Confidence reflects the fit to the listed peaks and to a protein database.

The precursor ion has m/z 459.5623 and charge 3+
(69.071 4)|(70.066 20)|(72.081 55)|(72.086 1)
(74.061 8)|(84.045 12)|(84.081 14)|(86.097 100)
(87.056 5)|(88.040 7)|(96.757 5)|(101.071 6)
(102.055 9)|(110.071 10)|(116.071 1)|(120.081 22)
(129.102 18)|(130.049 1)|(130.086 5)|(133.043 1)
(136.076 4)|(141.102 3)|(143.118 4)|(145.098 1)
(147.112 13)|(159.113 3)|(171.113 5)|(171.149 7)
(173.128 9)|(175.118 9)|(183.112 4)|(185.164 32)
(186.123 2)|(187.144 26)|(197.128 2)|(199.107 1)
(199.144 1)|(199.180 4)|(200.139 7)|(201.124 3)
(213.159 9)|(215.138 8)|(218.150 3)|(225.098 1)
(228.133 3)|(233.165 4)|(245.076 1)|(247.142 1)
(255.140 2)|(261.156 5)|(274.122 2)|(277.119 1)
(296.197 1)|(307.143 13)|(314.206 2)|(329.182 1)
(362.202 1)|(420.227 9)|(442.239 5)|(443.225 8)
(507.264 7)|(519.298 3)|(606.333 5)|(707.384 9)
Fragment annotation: [(147.11, "y1 +K"), (74.06, "y1^2"), (307.14, "y2 +C(cam)"), (420.23, "y3 +I"), (519.30, "y4 +V"), (606.33, "y5 +S"), (215.14, "b2 +TI"), (329.18, "b3 +N"), (129.10, "y1-H2O"), (130.09, "y1-NH3"), (197.13, "b2-H2O"), (187.14, "a2"), (171.11, "int(PT-CO)"), (185.16, "int(VI-CO)"), (199.11, "int(PT)"), (200.14, "int(IN-CO)"), (213.16, "int(VI)"), (228.13, "int(IN)"), (245.08, "int(DE)"), (274.12, "int(IC(cam))"), (70.07, "Imm-P"), (72.08, "Imm-V"), (84.05, "Imm-E-H2O"), (84.08, "Imm-K-NH3"), (86.10, "Imm-L/I"), (87.06, "Imm-N"), (88.04, "Imm-D"), (102.06, "Imm-E"), (133.04, "Imm-C(cam)")]
What it could be: {"TINPTDESVIC(cam)K": 0.99}
PTMs: carbamidomethylation on C11
Chemical formula: C57H97N15O22S
Source protein: 10-formyltetrahydrofolate dehydrogenase (TRIADDRAFT_37496, B3RUH8)
Position in protein: 460-471

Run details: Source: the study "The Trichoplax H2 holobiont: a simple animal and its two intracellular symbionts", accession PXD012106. The biological material was derived from Trichoplax sp. H2. Recorded for this sample: material: whole animals. Digested with trypsin. The mass spectrometer used was Q Exactive, with HCD as the fragmentation method.